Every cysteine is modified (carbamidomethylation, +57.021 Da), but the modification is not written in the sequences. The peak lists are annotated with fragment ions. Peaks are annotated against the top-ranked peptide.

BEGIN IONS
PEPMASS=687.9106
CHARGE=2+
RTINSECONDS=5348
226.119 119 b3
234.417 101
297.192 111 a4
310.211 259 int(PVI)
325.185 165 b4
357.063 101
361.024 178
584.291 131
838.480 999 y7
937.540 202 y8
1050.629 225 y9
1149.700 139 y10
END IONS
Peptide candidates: {"GAPVIVPELGK[Acetyl]PR": 0.90}
Molecular formula: C63H107N17O17
Theoretical neutral mass: 1373.8031 Da
Error: +2.6 ppm
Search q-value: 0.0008
From protein: Nuclear receptor corepressor 2 (NCOR2, Q9Y618)
Protein positions: 1525-1537
Neutral mass: 1373.807 Da
Stretches of unproven order: G1-P3, P7-R13

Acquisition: This one is from Homo sapiens. The study asks whether the sirtuins SIRT1 and SIRT3 remove lysine lactylation (Kla) and which proteins they target. Proteins from wild-type, SIRT1 knockout and SIRT3 knockout HepG2 cells were digested, and lactylated or acetylated peptides were enriched with pan-specific antibodies and quantified. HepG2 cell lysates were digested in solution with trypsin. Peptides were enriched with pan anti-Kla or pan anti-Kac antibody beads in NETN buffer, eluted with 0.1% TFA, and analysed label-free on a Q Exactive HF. Recorded for this sample: strain: HepG2; material: cells; health: hepatoblastoma; genotype: wild type; extract: lysine acetylation peptide enrichment (pan anti-Kac). Proteolysis was carried out with trypsin. Instrument: Q Exactive HF (fragmentation by HCD).